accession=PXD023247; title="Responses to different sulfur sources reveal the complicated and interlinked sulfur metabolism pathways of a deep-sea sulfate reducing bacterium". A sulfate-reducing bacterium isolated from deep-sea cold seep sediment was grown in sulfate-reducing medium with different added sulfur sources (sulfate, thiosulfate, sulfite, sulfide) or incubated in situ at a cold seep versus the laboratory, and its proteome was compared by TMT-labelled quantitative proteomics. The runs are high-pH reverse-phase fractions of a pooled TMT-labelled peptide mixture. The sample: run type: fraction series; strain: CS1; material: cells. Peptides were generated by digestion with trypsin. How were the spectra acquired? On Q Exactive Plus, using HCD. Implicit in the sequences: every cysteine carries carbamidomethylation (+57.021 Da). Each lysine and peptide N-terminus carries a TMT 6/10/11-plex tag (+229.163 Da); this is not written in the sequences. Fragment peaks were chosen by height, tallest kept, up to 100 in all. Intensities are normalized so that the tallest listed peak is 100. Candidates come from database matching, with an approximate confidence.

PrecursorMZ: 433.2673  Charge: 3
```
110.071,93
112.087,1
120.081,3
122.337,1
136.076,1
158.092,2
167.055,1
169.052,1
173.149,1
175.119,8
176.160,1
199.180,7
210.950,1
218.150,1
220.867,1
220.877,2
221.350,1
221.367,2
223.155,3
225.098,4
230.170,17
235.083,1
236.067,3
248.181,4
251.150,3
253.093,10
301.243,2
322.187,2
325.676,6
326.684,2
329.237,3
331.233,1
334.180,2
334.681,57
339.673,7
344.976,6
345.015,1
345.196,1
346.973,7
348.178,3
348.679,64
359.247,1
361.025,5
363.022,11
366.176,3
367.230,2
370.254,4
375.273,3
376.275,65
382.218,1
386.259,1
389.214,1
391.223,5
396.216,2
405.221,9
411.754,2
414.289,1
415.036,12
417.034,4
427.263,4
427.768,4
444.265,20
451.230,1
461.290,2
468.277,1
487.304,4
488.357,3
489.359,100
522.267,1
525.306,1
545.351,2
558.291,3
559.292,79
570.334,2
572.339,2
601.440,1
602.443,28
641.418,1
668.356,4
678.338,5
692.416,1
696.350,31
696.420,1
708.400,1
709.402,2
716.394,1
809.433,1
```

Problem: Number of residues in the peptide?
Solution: Length: 7 residues.

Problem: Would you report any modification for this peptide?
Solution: The answer is no.

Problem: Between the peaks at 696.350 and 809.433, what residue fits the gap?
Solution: The interval measures 113.083 and matches leucine or isoleucine (L/I), residue mass 113.084.

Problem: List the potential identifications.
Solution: VDDHLIK
Match confidence: 99%
Close rivals: none close

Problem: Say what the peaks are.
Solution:
  489.36 y2
  110.07 imm. H
  559.29 b3
  376.28 y1
  348.68 b4(2+)
  696.35 b4
  602.44 y3
  444.27 b2
  230.17 whole tag
  253.09 DH internal
  405.22 b5(2+)
  339.67 b4-H2O(2+)
  678.34 b4-H2O
  668.36 a4
  370.25 y4(2+)
  427.77 y5(2+)
  427.26 prec-H2O(3+)
  225.10 DH-CO internal
  366.18 DHL internal
  329.24 b1
  251.15 HL internal
  223.16 HL-CO internal
  396.22 b5-H2O(2+)
  301.24 a1
  809.43 b5
  359.25 y1-NH3

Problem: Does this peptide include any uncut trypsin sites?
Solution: None.

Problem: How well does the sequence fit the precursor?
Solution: With a calculated m/z of 433.2675, the error comes to -0.5 ppm.

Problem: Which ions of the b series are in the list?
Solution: b1, b2, b3, b4 and b5.